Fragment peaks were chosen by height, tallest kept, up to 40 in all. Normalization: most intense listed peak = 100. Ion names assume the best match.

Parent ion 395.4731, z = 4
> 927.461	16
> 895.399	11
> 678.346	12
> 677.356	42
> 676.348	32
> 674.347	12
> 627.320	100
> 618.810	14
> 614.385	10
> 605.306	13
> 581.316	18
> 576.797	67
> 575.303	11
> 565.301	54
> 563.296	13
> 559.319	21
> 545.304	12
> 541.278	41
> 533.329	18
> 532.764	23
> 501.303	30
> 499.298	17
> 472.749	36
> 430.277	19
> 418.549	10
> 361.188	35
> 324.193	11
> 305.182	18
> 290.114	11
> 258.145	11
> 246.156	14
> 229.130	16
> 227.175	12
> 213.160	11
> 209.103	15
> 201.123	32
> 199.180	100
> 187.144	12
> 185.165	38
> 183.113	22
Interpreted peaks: 246.156 (y2 +AR), 430.277 (y4 +AI), 559.319 (y5 +E), 674.347 (y6 +D), 472.749 (y8 2+ +NR), 541.278 (y9 2+ +H), 361.188 (y9 3+), 576.797 (y10 2+ +A), 627.320 (y11 2+ +T), 418.549 (y11 3+), 227.175 (b2 +LI), 575.303 (b10 2+), 229.130 (y2-NH3), 927.461 (y8-NH3), 532.764 (y9-NH3 2+), 618.810 (y11-NH3 2+), 199.180 (a2), 183.113 (int(VT-H2O)), 185.165 (int(IV-CO)), 201.123 (int(VT)), 209.103 (int(AH)), 213.160 (int(IV))
Peptide call: LIVTAHNRDEAIAR, confident, 99%
PTMs: none; Chemical formula: C67H115N23O21; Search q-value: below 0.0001; Organism: Chlorobaculum tepidum; Precursor neutral mass: 1577.863 Da; Order not fixed by the main ion series: N7-R8, A11-I12, A13-R14

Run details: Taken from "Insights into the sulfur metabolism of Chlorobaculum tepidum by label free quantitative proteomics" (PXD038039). Sample species: Chlorobaculum tepidum TLS. Experimental condition: material: whole cell lysate; time: 40 hours post incubation. Cleaved with trypsin. The peptide ions were fragmented by HCD.